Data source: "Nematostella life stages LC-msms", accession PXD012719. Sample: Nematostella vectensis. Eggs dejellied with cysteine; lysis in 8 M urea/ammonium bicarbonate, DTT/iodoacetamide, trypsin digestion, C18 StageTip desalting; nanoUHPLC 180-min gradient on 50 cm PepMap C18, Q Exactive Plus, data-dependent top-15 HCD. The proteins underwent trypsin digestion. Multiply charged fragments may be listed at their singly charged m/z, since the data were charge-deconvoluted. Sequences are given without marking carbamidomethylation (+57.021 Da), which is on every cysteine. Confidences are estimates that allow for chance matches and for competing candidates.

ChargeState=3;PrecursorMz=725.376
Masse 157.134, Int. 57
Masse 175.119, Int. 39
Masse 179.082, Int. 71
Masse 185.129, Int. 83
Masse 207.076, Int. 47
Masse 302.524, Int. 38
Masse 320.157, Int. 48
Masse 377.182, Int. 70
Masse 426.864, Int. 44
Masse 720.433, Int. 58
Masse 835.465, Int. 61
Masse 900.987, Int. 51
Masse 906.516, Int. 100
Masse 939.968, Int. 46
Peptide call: [Carbamyl]-YLGYLSSEQALADFATLIR (about even, 40%)
Marked peaks: 157.134 (internal AL-28), 175.119 (y1), 179.082 (a1), 185.129 (internal AL), 207.076 (b1), 320.157 (b2), 377.182 (b3), 720.433 (y6), 835.465 (y7)